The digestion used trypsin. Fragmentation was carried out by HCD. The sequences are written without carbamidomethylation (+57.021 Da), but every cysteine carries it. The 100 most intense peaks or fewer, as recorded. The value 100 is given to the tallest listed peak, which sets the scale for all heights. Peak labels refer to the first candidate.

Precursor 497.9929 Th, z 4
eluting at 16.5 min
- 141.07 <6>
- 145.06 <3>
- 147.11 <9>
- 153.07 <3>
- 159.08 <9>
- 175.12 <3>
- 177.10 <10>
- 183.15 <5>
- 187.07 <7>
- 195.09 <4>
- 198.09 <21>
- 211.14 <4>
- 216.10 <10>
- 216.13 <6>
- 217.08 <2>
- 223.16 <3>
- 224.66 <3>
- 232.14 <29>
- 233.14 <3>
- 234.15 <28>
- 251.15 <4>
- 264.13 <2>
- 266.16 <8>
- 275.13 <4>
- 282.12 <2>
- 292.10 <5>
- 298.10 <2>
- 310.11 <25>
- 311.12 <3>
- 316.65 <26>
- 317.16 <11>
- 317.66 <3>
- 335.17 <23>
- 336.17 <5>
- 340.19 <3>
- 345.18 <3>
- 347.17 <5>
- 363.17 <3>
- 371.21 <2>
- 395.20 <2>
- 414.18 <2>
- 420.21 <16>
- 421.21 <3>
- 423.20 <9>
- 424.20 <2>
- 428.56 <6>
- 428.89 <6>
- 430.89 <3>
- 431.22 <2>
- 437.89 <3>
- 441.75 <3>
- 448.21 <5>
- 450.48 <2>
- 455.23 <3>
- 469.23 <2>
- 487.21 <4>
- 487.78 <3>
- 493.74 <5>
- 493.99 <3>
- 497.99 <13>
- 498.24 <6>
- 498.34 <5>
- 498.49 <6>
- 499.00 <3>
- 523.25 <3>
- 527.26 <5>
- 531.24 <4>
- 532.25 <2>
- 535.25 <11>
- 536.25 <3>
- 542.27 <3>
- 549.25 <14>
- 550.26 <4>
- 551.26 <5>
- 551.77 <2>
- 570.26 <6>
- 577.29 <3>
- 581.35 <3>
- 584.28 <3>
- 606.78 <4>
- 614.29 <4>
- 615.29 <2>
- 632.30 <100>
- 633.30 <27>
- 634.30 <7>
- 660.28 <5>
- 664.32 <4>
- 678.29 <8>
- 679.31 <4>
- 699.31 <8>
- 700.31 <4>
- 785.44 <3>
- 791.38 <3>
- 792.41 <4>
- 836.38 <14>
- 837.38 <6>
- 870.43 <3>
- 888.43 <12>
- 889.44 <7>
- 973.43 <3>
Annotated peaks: 147.11 is y1; 234.15 is y2; 420.21 is y4; 549.25 is y5; 275.13 is y5++; 678.29 is y6; 791.38 is y7; 888.43 is y8; 577.29 is y10++; 430.89 is y11+++; 310.11 is b3; 423.20 is b4; 570.26 is b5; 699.31 is b6; 973.43 is b8; 487.21 is b8++; 551.26 is b9++; 437.89 is b11+++; 216.13 is y2-H2O; 345.18 is y3-H2O; 531.24 is y5-H2O; 660.28 is y6-H2O; 870.43 is y8-H2O; 292.10 is b3-H2O; 145.06 is a2; 282.12 is a3; 395.20 is a4; 542.27 is a5; 493.74 is precursor-NH3++++; 497.99 is precursor++++; 340.19 is int. PLE; 414.18 is int. FEH; 469.23 is int. PLEE; 527.26 is int. HLFE; 311.12 is b3 M+1; 421.21 is y4 M+1; 424.20 is b4 M+1; 431.22 is y11+++ M+1; 493.99 is precursor-NH3++++ M+1; 550.26 is y5 M+1; 551.77 is b9++ M+1; 700.31 is b6 M+1; 889.44 is y8 M+1
Ranked matches:
1. DGHLFEHHKPLEEGESK: confident
Modified residues: none
Formula: C87H129N25O29
Explained intensity: 36%
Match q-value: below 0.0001
Observed mass: 1987.942 Da
Residues the ladder does not order: D1-H3, G14-E15